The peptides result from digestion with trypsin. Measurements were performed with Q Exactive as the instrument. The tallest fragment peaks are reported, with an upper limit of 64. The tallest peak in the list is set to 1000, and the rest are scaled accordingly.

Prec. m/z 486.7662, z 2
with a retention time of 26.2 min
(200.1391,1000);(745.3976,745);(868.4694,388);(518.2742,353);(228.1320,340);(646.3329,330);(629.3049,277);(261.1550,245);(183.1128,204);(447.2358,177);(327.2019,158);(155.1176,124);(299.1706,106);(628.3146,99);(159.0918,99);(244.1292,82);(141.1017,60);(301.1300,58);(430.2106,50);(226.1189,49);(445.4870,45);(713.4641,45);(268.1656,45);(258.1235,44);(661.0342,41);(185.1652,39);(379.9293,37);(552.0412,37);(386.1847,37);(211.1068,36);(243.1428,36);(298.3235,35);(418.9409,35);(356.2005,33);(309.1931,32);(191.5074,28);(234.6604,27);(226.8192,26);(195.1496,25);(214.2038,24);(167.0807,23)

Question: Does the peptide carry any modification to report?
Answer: No, none to report.

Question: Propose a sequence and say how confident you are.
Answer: NLVQAWNK [almost certain]

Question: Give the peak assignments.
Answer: {"159.0918": "immonium W", "200.1391": "a2", "211.1068": "b2-NH3", "228.1320": "b2", "243.1428": "y2-H2O", "244.1292": "y2-NH3", "258.1235": "int(AW)", "261.1550": "y2", "299.1706": "int(VQA)", "301.1300": "int(WN)", "309.1931": "b3-H2O", "327.2019": "b3", "386.1847": "int(QAW)", "430.2106": "y3-NH3", "447.2358": "y3", "518.2742": "y4", "629.3049": "y5-NH3", "646.3329": "y5", "745.3976": "y6"}

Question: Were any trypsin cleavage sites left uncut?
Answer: The peptide contains none.

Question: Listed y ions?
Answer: y2, y3, y4, y5 and y6.

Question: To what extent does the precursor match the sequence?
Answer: Since the calculated m/z is 486.7667, the error works out to -1.0 ppm.

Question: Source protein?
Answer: Transducin/WD40 repeat-like superfamily protein (TWD40-2, F4KIH8), residues 1125 to 1132; it is shared, with other genes numbering 6.